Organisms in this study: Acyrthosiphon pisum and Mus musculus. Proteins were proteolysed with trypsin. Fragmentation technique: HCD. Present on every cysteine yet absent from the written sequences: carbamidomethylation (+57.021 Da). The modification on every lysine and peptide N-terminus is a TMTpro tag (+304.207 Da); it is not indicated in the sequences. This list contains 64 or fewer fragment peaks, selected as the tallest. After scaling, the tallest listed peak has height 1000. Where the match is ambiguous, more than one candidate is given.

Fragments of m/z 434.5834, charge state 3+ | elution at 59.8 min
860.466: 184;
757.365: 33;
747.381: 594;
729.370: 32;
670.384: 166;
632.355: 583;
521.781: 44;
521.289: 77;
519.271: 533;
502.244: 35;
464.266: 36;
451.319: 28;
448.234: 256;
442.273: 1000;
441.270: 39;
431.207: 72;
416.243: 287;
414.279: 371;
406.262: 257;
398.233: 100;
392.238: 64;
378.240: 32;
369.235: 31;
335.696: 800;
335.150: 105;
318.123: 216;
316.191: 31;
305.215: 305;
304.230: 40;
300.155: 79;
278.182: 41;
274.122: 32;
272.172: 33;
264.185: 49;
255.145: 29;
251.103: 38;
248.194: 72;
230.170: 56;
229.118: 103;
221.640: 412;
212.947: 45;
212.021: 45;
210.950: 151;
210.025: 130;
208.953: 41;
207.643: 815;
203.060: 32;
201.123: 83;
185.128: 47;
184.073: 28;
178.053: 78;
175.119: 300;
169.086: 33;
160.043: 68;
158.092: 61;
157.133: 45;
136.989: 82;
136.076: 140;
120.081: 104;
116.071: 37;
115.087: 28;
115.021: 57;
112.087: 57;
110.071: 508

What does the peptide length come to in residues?
8 residues long.

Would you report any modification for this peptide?
None.

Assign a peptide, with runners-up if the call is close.
HLDLALCR
P(correct): 99%

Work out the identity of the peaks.
m/z 110.071: H immonium
m/z 112.087: R-NH3 immonium
m/z 157.133: int LA-CO
m/z 158.092: y1-NH3
m/z 175.119: y1
m/z 185.128: int LA
m/z 201.123: int LD-CO
m/z 221.640: b1²⁺
m/z 229.118: int LD
m/z 274.122: int LC
m/z 278.182: b2²⁺
m/z 300.155: int DLA
m/z 305.215: tag ion
m/z 318.123: y2-NH3
m/z 335.150: y2
m/z 335.696: b3²⁺
m/z 392.238: b4²⁺
m/z 414.279: a1
m/z 431.207: y3-NH3
m/z 442.273: b1
m/z 448.234: y3
m/z 502.244: y4-NH3
m/z 519.271: y4
m/z 632.355: y5
m/z 670.384: b3
m/z 729.370: y6-H2O
m/z 747.381: y6
m/z 860.466: y7

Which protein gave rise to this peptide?
Lamina-associated polypeptide 2, isoforms alpha/zeta (Tmpo, Q61033, Mus musculus), residues 563 to 570.

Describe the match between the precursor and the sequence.
Since the calculated m/z is 434.5822, the error works out to +2.9 ppm.